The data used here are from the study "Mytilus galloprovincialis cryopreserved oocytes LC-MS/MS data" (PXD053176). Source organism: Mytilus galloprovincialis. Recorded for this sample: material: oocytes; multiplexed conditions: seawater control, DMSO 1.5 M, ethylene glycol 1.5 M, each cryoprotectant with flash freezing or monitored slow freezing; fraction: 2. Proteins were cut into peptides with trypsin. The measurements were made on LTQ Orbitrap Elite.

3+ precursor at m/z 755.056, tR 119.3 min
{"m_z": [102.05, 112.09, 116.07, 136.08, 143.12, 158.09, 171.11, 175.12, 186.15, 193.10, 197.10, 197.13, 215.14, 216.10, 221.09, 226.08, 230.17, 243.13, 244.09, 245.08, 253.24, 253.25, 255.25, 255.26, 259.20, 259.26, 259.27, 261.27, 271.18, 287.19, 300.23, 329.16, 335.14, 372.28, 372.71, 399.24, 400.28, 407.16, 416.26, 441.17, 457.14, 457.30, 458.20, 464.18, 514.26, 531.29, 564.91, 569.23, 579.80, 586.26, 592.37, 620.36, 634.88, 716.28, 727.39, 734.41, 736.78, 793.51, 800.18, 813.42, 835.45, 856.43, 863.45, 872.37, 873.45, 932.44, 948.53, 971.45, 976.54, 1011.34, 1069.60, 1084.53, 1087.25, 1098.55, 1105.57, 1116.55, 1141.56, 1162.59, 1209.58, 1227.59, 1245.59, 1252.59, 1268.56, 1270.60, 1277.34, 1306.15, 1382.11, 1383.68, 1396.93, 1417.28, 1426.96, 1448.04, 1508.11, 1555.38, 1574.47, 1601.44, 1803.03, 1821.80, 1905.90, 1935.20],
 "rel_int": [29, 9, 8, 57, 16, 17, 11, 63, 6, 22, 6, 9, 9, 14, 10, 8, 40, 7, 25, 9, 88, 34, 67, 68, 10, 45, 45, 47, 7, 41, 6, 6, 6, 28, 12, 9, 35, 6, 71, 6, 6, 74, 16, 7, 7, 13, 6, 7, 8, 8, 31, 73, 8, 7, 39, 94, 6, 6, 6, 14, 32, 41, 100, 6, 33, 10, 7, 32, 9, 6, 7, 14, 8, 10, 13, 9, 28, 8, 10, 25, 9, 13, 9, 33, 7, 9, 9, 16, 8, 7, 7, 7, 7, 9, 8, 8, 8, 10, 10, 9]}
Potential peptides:
1. [+229.1629]-GIGYNELEGLDEGRDQIR [99%]
Mods: a TMT 6/10/11-plex tag on the N-terminus
Chemical formula: C93[13C]4H156N27[15N]O34
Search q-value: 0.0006
Protein match: Cytosol aminopeptidase (MGAL_10B092340A, A0A8B6DRY9)
Position in protein: 120-137
Measured neutral mass: 2262.146 Da
Fragment matches: [(102.05, "imm(E)"), (112.09, "imm(R-NH3)"), (136.08, "imm(Y)"), (143.12, "int. IG-CO"), (158.09, "y1-NH3+"), (171.11, "int. IG"), (175.12, "y1+"), (193.10, "int. GY-CO"), (215.14, "int. EL-CO"), (216.10, "int. NE-CO"), (221.09, "int. GY"), (226.08, "int. NE-H2O"), (230.17, "cleaved tag"), (243.13, "int. EL"), (244.09, "int. NE"), (245.08, "int. DE"), (259.20, "a1+"), (271.18, "y2-NH3+"), (287.19, "b1+"), (329.16, "int. GRD"), (335.14, "int. GYN"), (372.28, "a2+"), (372.71, "y6++"), (399.24, "y3-NH3+"), (400.28, "b2+"), (407.16, "int. YNE"), (416.26, "y3+"), (457.30, "b3+"), (458.20, "int. DEGR"), (464.18, "int. GYNE"), (514.26, "y4-NH3+"), (531.29, "y4+"), (579.80, "y10++"), (592.37, "a4+"), (620.36, "b4+"), (727.39, "y6-NH3+"), (734.41, "b5+"), (835.45, "a6+"), (856.43, "y7-NH3+"), (863.45, "b6+"), (873.45, "y7+"), (932.44, "y16++"), (948.53, "a7+"), (971.45, "y8-NH3+"), (976.54, "b7+"), (1084.53, "y9-NH3+"), (1105.57, "b8+"), (1141.56, "y10-NH3+"), (1162.59, "b9+"), (1270.60, "y11-NH3+"), (1383.68, "y12-NH3+")]